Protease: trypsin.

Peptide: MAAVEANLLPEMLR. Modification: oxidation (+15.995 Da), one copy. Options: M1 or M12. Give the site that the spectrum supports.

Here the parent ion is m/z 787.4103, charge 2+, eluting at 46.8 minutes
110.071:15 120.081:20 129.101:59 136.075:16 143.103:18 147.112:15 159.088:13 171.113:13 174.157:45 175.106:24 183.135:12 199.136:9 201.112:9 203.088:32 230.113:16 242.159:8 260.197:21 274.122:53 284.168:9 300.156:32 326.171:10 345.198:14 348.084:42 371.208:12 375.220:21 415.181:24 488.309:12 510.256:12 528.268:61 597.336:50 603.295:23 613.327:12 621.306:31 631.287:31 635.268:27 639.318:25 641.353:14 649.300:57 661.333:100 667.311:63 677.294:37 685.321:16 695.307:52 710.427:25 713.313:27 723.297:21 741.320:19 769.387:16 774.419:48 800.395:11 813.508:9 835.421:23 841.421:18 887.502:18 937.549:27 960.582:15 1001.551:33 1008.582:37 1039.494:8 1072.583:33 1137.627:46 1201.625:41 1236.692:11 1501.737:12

Site = M12; peptide = MAAVEANLLPEM[Oxidation]LR. Fits M12, not M1: b3 at 274.122, y5 at 661.333 and y6 at 774.419.

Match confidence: 99%
Peak labels: 203.088 = b2; 274.122 = b3; 300.156 = int. AVE; 597.336 = y5-CH4SO; 661.333 = y5; 774.419 = y6; 800.395 = b8; 887.502 = y7; 937.549 = y8-CH4SO; 1001.551 = y8; 1008.582 = y9-CH4SO; 1072.583 = y9; 1137.627 = y10-CH4SO; 1201.625 = y10; 1236.692 = y11-CH4SO